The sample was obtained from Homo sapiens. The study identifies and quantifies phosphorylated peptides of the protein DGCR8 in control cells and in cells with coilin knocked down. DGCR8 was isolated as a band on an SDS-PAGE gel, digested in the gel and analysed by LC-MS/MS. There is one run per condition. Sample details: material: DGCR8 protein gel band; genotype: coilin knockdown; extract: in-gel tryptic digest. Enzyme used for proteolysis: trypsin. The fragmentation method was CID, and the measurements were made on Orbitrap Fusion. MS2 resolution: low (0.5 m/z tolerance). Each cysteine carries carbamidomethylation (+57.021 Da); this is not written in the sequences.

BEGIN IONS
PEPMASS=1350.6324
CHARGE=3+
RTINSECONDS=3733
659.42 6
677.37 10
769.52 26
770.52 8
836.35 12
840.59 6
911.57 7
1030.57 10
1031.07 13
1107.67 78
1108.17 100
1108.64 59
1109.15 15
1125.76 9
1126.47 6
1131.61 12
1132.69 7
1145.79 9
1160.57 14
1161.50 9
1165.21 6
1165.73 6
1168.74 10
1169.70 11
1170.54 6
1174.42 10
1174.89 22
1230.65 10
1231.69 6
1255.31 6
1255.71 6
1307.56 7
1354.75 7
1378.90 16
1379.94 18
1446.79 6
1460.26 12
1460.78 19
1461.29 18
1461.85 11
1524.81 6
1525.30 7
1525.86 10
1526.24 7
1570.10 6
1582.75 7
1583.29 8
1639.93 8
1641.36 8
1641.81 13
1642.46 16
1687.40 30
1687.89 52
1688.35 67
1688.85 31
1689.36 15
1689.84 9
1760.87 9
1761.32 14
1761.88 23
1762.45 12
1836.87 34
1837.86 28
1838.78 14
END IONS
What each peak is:
- 659.42: b6-18
- 677.37: b6
- 769.52: y8
- 770.52: y8 isotope
- 840.59: y9
- 911.57: y10
- 1030.57: y21^2+
- 1107.67: y23^2+
- 1131.61: b10
- 1132.69: b10 isotope
- 1165.21: y24^2+
- 1168.74: y13
- 1174.42: y35^3+
- 1255.31: y37^3+
- 1378.90: y15
- 1446.79: b13
- 1460.26: y30^2+
- 1461.29: b28-18^2+
- 1524.81: y31^2+
- 1570.10: b30^2+
- 1641.36: b32^2+
- 1687.40: y34^2+
- 1761.32: y35^2+
- 1836.87: b17
- 1837.86: b17 isotope
First choice: SAELEFPLDEP(ox)DSM(ox)GADPGPPDEKDPLGAEAAPGALGQVK
Match probability: 35%
Also possible: none